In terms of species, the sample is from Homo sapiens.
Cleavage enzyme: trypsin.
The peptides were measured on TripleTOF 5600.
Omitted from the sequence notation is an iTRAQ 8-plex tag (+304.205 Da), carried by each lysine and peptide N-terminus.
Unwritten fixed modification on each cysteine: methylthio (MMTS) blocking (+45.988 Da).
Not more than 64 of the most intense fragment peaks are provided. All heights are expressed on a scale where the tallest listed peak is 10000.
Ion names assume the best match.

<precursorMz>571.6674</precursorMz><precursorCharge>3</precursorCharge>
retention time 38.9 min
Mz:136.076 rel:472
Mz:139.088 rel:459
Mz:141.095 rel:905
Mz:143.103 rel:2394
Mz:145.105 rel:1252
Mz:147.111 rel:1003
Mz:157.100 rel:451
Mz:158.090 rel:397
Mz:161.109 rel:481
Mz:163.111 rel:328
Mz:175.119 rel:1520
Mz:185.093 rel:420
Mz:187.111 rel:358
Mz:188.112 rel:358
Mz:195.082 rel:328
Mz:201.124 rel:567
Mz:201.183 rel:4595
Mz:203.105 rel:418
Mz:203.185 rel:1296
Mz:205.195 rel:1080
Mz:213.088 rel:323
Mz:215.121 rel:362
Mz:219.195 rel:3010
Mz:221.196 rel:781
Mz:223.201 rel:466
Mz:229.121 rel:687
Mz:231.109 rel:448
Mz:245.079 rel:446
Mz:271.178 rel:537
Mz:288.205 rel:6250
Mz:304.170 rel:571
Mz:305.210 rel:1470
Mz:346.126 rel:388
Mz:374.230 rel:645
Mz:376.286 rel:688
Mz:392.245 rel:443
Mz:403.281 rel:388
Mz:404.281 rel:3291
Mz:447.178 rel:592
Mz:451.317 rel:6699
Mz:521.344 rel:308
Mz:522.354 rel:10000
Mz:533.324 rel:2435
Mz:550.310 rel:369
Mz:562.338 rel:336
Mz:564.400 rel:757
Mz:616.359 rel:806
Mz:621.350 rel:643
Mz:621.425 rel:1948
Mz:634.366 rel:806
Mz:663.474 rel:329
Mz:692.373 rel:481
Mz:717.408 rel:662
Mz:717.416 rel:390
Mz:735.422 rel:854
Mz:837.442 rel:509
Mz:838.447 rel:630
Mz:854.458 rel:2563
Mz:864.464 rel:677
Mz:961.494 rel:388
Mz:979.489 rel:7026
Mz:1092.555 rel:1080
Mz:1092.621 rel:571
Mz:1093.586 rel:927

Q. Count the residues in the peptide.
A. 10 residues long.

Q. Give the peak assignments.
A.
  185.093 internal-TT-H2O
  203.105 internal-TT
  245.079 internal-ED
  305.210 intact tag
  346.126 internal-TED
  376.286 a1+
  404.281 b1+
  451.317 y1+
  522.354 y2+
  533.324 b2+
  616.359 b3-H2O+
  621.425 y3+
  634.366 b3+
  717.408 b4-H2O+
  735.422 b4+
  864.464 b5+
  979.489 b6+

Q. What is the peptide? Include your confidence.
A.
- VETTEDLVAK, probability 99%

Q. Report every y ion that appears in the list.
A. y1, y2 and y3.

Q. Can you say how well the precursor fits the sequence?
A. Error in ppm: -0.8 (calculated m/z 571.6679).

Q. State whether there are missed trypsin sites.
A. No.